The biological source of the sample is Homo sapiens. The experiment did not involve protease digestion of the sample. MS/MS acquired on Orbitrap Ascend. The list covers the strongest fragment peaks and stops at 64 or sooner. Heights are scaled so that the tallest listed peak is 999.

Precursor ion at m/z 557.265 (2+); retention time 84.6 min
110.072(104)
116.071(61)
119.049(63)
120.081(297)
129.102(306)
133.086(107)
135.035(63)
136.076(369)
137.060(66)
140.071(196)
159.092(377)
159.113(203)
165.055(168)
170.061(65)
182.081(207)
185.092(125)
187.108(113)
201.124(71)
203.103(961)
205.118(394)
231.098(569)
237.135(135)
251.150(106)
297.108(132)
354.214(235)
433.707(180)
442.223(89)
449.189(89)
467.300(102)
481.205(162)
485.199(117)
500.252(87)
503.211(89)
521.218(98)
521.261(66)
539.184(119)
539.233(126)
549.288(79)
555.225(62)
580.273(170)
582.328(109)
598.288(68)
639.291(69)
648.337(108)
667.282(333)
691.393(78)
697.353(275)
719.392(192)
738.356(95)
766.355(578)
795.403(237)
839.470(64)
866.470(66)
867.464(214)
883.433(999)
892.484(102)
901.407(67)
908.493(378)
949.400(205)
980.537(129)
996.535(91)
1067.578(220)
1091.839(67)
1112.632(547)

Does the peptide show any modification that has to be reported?
None.

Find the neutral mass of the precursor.
Subtract 1.00728 from the m/z and multiply the result by 2: 1112.515 Da.

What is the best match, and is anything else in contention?
TEWDDIHVV
Match confidence: secure

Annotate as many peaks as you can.
354.214  y3
467.300  y4
582.328  y5
697.353  y6
883.433  y7
442.223  y7²⁺
231.098  b2
449.189  b7²⁺
203.103  a2
481.205  int(DDIH)
110.072  imm(H)
159.092  imm(W)